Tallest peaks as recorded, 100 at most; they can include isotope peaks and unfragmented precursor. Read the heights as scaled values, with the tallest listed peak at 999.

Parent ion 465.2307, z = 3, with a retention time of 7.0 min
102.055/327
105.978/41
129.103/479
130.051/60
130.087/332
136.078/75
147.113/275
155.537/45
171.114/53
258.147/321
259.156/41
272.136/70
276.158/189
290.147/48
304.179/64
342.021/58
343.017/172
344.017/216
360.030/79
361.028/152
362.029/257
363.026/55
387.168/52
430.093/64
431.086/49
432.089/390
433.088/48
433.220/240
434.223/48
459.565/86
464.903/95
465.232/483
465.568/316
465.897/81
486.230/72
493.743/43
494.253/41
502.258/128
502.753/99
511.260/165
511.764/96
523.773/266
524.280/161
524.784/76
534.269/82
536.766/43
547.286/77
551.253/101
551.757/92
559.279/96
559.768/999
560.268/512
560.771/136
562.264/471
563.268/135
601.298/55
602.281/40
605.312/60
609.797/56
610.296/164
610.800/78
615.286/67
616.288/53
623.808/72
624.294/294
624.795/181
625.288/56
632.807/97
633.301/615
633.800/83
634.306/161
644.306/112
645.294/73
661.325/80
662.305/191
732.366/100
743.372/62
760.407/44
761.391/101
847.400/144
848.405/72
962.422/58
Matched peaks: 147.113 (y1 +K), 276.158 (y2 +E), 547.286 (y4 +RN(deam)), 662.305 (y5 +D), 761.391 (y6 +V), 304.179 (b2 +RF), 433.220 (b3 +E), 562.264 (b4 +E), 633.301 (b5 +A), 732.366 (b6 +V), 847.400 (b7 +D), 502.258 (b8++ +R), 559.768 (b9++ +N(deam)), 624.294 (b10++ +E), 129.103 (y1-H2O), 130.087 (y1-NH3), 258.147 (y2-H2O), 644.306 (y5-H2O), 645.294 (y5-NH3), 743.372 (y6-H2O), 610.296 (y10-H2O++), 615.286 (b5-H2O), 493.743 (b8-NH3++), 551.253 (b9-NH3++), 534.269 (a4), 605.312 (a5), 459.565 (parent-NH3+++), 465.232 (parent+++), 171.114 (AV internal), 272.136 (DR internal), 486.230 (VDRN(deam) internal), 102.055 (imm(E)), 434.223 (b3 isotope), 465.568 (parent+++ isotope), 551.757 (b9-NH3++ isotope), 560.268 (b9++ isotope), 560.771 (b9++ 2nd isotope), 563.268 (b4 isotope), 610.800 (y10-H2O++ isotope), 616.288 (b5-H2O isotope), 624.795 (b10++ isotope), 634.306 (b5 isotope), 848.405 (b7 isotope)
Candidate peptides: {"RFEEAVDRN(deam)EK": "98%"}
Modified residues: deamidation on N9
Precursor mass error: +5.0 ppm
Matched intensity: 70%
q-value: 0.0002
Protein: Mitochondrial outer membrane protein OM45 (OM45, P16547)

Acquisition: Sample origin: Saccharomyces cerevisiae. Percoll-gradient purified mitochondria from YPGlyA-grown cells, guanidine lysis, acetone precipitation, tryptic digestion; Evosep One with Orbitrap Exploris 480, DDA positive mode; searches include phosphoadenosine (HKSTY) and phosphorylation variable modifications. Sample conditions: material: mitochondria; genotype: fmp40 deletion; method: Orbitrap Exploris 480, DDA positive mode. Proteins were cut into peptides with trypsin. The technique used to fragment the peptides was HCD.